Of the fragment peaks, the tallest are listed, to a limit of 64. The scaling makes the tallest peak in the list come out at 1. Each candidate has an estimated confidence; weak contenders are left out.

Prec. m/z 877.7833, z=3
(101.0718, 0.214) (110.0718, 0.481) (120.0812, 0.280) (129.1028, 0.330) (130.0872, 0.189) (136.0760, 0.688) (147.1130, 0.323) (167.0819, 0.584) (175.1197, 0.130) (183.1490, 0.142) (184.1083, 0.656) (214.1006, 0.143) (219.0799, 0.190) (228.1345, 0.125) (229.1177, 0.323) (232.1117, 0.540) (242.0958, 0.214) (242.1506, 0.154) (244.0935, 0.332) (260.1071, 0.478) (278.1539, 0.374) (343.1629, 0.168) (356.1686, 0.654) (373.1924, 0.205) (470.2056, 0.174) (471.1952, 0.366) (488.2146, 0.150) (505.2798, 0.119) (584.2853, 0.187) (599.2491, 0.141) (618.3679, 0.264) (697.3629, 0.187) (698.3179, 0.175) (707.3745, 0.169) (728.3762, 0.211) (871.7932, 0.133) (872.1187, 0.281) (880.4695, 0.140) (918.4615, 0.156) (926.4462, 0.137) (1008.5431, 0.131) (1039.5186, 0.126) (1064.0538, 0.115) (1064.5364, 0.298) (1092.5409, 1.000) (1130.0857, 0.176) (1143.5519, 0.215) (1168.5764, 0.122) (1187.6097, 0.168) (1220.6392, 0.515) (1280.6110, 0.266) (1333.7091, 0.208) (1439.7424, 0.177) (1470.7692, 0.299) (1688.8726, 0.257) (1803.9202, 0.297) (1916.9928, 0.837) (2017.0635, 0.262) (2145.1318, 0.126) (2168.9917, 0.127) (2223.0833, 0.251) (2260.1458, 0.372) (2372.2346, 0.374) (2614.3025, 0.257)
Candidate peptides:
- QMLDQVLDAFHIKPDFDLNIMK [confident, 99%]
Elemental formula: C119H187N29O34S2 | Calculated monoisotopic mass: 2630.3237 Da | Mass error: +1.7 ppm | Matched intensity: 70% | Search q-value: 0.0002 | Measured neutral mass: 2630.328 Da
Fragment assignments:
101.0718 → a1
110.0718 → imm H
120.0812 → imm F
129.1028 → y1-H2O
130.0872 → y1-NH3
147.1130 → y1
228.1345 → internal QV
229.1177 → internal LD
232.1117 → a2
242.0958 → b2-H2O
244.0935 → internal DQ
260.1071 → b2
278.1539 → y2
343.1629 → internal DQV
356.1686 → b3-NH3
373.1924 → b3
470.2056 → b4-H2O
471.1952 → b4-NH3
488.2146 → b4
505.2798 → y4
599.2491 → b5-NH3
618.3679 → y5
697.3629 → b12-H2O 2+
698.3179 → b6-NH3
871.7932 → parent-H2O 3+
872.1187 → parent-NH3 3+
880.4695 → y7
926.4462 → b8-NH3
1008.5431 → y17 2+
1064.0538 → b18 2+
1092.5409 → y9
1130.0857 → y19 2+
1143.5519 → b10-H2O
1168.5764 → b20-H2O 2+
1220.6392 → y10
1280.6110 → b11-H2O
1333.7091 → y11
1470.7692 → y12
1688.8726 → y14
1803.9202 → y15
1916.9928 → y16
2223.0833 → b19-H2O
2372.2346 → y20

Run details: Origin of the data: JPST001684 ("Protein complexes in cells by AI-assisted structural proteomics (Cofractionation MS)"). Organism of origin: Bacillus subtilis subsp. subtilis str. 168. Sample conditions: strain: 168. The digesting enzyme was trypsin. Measured on Q Exactive.